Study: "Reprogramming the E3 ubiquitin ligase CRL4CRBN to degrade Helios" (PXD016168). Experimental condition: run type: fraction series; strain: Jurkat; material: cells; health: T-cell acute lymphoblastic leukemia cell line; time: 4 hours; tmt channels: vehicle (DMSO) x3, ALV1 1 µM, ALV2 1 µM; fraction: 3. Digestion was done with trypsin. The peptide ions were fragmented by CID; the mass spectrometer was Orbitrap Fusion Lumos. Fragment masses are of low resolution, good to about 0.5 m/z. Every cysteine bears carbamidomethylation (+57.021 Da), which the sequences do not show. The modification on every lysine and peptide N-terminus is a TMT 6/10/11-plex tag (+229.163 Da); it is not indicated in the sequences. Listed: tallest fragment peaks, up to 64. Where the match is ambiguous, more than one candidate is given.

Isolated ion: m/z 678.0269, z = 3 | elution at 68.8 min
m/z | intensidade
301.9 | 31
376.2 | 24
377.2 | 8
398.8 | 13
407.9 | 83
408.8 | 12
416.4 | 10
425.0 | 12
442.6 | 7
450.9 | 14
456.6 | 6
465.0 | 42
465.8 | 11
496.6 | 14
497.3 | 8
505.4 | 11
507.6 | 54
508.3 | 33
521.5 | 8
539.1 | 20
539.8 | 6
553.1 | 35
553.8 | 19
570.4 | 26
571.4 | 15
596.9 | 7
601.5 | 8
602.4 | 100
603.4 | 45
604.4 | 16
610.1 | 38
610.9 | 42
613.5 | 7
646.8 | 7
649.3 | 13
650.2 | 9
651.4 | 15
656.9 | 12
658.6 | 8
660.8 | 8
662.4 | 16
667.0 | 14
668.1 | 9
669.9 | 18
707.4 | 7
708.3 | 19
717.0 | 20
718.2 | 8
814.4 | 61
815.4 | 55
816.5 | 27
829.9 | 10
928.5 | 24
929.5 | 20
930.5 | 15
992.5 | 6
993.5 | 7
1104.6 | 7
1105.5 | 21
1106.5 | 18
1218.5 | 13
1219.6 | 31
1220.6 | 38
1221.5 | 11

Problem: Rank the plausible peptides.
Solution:
1. QLVNM[Oxidation]CINPDPEK, 0.99

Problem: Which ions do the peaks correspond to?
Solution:
- y3, 602.4
- y5(2+), 407.9
- y5, 814.4
- y3 isotope, 603.4
- y6(2+), 465.0
- b8(2+), 610.1
- b7(2+), 553.1
- y3(2+), 301.9
- b3, 570.4
- y6, 928.5
- y1, 376.2
- b6(2+), 496.6
- b8, 1218.5
- y2, 505.4
- b9(2+), 658.6
- y8(2+), 601.5
- y7(2+), 521.5
- y1 isotope, 377.2
- b7, 1104.6

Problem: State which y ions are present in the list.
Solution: y1, y2, y3, y5, y6, y7 and y8.

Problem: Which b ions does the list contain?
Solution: b3, b6, b7, b8 and b9.

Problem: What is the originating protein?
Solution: Serine/threonine-protein kinase Nek7 (NEK7, Q8TDX7), residues 269 to 281.